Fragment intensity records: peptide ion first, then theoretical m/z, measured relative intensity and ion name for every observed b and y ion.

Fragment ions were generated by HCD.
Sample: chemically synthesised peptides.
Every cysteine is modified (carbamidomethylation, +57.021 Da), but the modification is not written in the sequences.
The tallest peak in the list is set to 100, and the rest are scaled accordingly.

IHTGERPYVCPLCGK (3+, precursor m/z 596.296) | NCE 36
• 251.150 → 100 b2
• 364.165 → 76 y3
• 768.869 → 56 y13^2+
• 204.134 → 51 y2
• 574.302 → 37 y5
• 147.113 → 28 y1
• 718.345 → 24 y12^2+
• 734.332 → 14 y6
• 352.198 → 11 b3
• 547.262 → 9 y9^2+
• 1093.517 → 9 y9
• 607.293 → 8 b10^2+
• 477.249 → 8 y4
• 527.277 → 6 b9^2+
• 1310.631 → 5 b11
• 1673.789 → 5 y14

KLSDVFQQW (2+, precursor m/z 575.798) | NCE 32
• 543.314 → 100 b5
• 205.097 → 89 y1
• 690.382 → 70 b6
• 818.441 → 49 b7
• 946.499 → 35 b8
• 333.156 → 28 y2
• 444.245 → 25 b4
• 329.218 → 10 b3
• 242.186 → 6 b2
• 409.724 → 5 b7^2+
• 345.695 → 5 b6^2+
• 461.214 → 2 y3

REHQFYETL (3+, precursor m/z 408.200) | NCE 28
• 349.672 → 100 b5^2+
• 276.138 → 73 b4^2+
• 132.102 → 72 y1
• 698.337 → 61 b5
• 551.268 → 48 b4
• 431.204 → 40 b6^2+
• 495.725 → 39 b7^2+
• 423.210 → 29 b3
• 233.150 → 13 y2
• 861.400 → 12 b6
• 990.443 → 11 b7
• 286.151 → 6 b2
• 546.249 → 5 b8^2+
• 212.109 → 3 b3^2+

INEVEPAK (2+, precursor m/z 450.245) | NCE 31
• 315.203 → 100 y3
• 786.399 → 57 y7
• 672.356 → 33 y6
• 543.314 → 19 y5
• 444.245 → 19 y4
• 228.134 → 18 b2
• 147.113 → 11 y1
• 218.150 → 7 y2
• 357.177 → 7 b3
• 682.341 → 1 b6
• 393.703 → 1 y7^2+
• 456.245 → 1 b4
• 585.288 → 1 b5
• 272.160 → 1 y5^2+

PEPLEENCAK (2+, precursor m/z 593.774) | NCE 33
• 960.445 → 100 y8
• 480.726 → 82 y8^2+
• 227.103 → 57 b2
• 750.309 → 40 y6
• 863.393 → 21 y7
• 621.266 → 16 y5
• 492.223 → 11 y4
• 378.181 → 6 y3
• 147.113 → 6 y1
• 1089.488 → 5 y9
• 218.150 → 3 y2
• 324.155 → 3 b3
• 432.200 → 2 y7^2+
• 566.282 → 2 b5
• 545.248 → 2 y9^2+
• 437.239 → 1 b4
• 695.325 → 1 b6
• 809.368 → 1 b7

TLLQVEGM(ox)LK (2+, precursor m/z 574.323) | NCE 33
• 215.139 → 100 b2
• 692.365 → 72 y6
• 933.507 → 46 y8
• 593.296 → 37 y5
• 820.423 → 33 y7
• 464.254 → 30 y4
• 147.113 → 26 y1
• 260.197 → 19 y2
• 328.223 → 13 b3
• 407.232 → 6 y3
• 456.282 → 4 b4

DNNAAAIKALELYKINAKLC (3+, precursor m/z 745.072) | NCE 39
• 179.048 → 100 y1
• 230.077 → 67 b2
• 344.120 → 28 b3
• 292.133 → 26 y2
• 420.228 → 16 y3
• 415.157 → 16 b4
• 718.392 → 14 y6
• 718.403 → 14 y12^2+
• 605.308 → 10 y5
• 491.265 → 8 y4
• 846.487 → 6 y7
• 486.194 → 6 b5
• 557.231 → 5 b6
• 1009.550 → 4 y8
• 423.747 → 4 y7^2+
• 1435.798 → 3 y12
• 945.548 → 3 y17^2+
• 869.448 → 3 b9
• 1364.761 → 2 y11
• 782.450 → 2 y13^2+
• 1122.634 → 2 y9
• 505.279 → 2 y8^2+
• 1251.677 → 2 y10
• 670.315 → 1 b7
• 1111.574 → 1 b11
• 874.511 → 1 y15^2+
• 982.532 → 1 b10
• 561.821 → 1 y9^2+

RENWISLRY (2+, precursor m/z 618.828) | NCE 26
• 528.291 → 100 b8^2+
• 699.357 → 46 b5
• 899.473 → 32 b7
• 1080.547 → 29 y8
• 786.389 → 28 b6
• 951.505 → 27 y7
• 182.081 → 16 y1
• 837.462 → 14 y6
• 538.298 → 13 y4
• 400.194 → 11 b3
• 651.382 → 11 y5
• 586.273 → 10 b4
• 286.151 → 10 b2

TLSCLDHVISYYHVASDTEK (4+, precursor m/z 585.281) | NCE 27
• 708.662 → 100 y18^3+
• 215.139 → 14 b2
• 650.296 → 11 y11^2+
• 650.299 → 11 y6
• 746.356 → 8 y19^3+
• 679.651 → 7 y17^3+
• 749.368 → 6 y7
• 706.838 → 5 y12^2+
• 443.717 → 4 y8^2+
• 377.203 → 3 y3
• 147.113 → 3 y1
• 756.372 → 3 y13^2+
• 520.266 → 2 b9^2+
• 886.427 → 2 y8
• 579.262 → 2 y5
• 626.307 → 2 y16^3+
• 882.415 → 2 y15^2+
• 938.957 → 2 y16^2+
• 824.902 → 2 y14^2+
• 550.270 → 1 y14^3+
• 525.249 → 1 y9^2+
• 588.613 → 1 y15^3+
• 606.780 → 1 y10^2+
• 276.155 → 1 y2
• 530.585 → 1 b13^3+
• 731.337 → 1 b19^3+
• 302.171 → 1 b3

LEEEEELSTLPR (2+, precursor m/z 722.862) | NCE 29
• 573.336 → 100 y5
• 243.134 → 87 b2
• 272.172 → 82 y2
• 1202.590 → 75 y10
• 815.462 → 61 y7
• 686.420 → 52 y6
• 175.119 → 51 y1
• 944.505 → 48 y8
• 1073.547 → 44 y9
• 372.177 → 32 b3
• 385.256 → 26 y3
• 486.303 → 25 y4
• 501.219 → 17 b4

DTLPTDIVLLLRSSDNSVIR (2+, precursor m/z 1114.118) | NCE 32
• 1056.605 → 100 y19^2+
• 792.975 → 73 y14^2+
• 588.346 → 67 y5
• 175.119 → 20 y1
• 1639.890 → 13 b15
• 949.539 → 11 y17^2+
• 877.437 → 9 y8
• 1006.081 → 5 y18^2+
• 427.219 → 3 b4
• 850.489 → 3 y15^2+
• 736.433 → 2 y13^2+
• 474.303 → 2 y4
• 968.530 → 2 b9
• 217.082 → 2 b2
• 1081.614 → 2 b10
• 387.271 → 1 y3